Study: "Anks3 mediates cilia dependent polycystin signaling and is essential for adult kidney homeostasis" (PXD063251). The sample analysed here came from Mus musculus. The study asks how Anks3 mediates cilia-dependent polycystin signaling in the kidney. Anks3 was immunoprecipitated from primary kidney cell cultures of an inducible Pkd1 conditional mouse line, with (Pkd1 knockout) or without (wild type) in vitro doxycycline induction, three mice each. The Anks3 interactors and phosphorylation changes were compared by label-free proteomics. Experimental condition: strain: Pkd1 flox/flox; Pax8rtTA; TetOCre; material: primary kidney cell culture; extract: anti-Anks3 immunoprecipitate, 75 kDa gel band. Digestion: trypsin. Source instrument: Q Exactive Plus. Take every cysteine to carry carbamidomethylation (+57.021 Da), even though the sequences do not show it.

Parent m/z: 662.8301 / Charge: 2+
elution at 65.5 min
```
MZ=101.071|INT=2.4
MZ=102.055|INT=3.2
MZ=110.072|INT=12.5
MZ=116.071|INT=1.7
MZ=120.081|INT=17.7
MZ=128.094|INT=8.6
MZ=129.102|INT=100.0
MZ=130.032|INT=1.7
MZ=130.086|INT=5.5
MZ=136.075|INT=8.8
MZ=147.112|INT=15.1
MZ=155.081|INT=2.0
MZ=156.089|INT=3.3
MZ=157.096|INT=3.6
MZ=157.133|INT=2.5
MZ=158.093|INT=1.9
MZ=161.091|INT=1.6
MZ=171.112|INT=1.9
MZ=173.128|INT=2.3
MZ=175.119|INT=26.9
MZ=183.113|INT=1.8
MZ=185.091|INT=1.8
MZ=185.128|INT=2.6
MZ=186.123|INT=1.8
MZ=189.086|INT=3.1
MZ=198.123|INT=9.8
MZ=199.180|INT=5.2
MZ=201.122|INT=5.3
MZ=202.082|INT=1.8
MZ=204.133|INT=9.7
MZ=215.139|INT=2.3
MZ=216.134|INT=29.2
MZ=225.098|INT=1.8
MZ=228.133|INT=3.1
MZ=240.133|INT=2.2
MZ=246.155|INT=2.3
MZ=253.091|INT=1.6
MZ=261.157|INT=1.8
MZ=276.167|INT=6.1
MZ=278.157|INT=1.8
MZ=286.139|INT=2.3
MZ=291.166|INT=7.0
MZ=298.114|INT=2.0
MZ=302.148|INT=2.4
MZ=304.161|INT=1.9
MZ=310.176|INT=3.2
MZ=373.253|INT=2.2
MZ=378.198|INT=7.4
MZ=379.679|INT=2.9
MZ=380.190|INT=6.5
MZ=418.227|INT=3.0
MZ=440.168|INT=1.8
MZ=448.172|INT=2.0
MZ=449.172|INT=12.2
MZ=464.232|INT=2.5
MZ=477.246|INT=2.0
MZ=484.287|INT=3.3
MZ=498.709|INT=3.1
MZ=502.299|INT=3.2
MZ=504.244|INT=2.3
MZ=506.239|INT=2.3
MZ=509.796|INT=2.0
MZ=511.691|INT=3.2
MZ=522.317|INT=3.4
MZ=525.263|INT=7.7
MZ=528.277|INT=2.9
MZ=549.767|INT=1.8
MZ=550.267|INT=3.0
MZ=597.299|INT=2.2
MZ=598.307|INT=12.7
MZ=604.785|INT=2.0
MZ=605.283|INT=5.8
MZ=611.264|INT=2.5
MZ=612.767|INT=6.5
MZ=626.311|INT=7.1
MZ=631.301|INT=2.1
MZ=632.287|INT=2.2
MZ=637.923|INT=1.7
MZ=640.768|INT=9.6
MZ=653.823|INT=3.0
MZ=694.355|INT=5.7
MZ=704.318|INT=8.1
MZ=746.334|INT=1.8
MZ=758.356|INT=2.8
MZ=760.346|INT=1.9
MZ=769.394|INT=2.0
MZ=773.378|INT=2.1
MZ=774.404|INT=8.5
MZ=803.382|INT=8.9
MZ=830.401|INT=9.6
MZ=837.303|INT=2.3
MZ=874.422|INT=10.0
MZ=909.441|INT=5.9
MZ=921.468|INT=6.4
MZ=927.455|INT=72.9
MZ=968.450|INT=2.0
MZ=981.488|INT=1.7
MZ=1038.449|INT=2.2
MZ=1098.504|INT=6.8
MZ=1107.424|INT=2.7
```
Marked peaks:
147.112 → y1 +K
204.133 → y2 +G
291.166 → y3 +S
378.198 → y4 +S
525.263 → y5 +F
626.311 → y6 +T
773.378 → y7 +F
830.401 → y8 +G
927.455 → y9 +P
464.232 → y9^2+
528.277 → y10^2+ +K
129.102 → y1-H2O
130.086 → y1-NH3
186.123 → y2-H2O
909.441 → y9-H2O
598.307 → y12-H2O^2+
380.190 → b4-H2O
477.246 → b5-H2O
155.081 → a2
653.823 → prec-H2O^2+
302.148 → internal-PGF
550.267 → internal-PGFTF
101.071 → imm(Q)
120.081 → imm(F)
Call: [Gln->pyro-Glu]-QASKPGFTFSSGK [0.99]
Modified residues: cyclisation to pyroglutamate on the N-terminus
Precursor mass error: -0.2 ppm
Backbone bonds with an ion: 10 of 12
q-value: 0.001
Organism: Mus musculus
Observed mass: 1323.646 Da
Residues whose order the peaks leave open: Q1-S3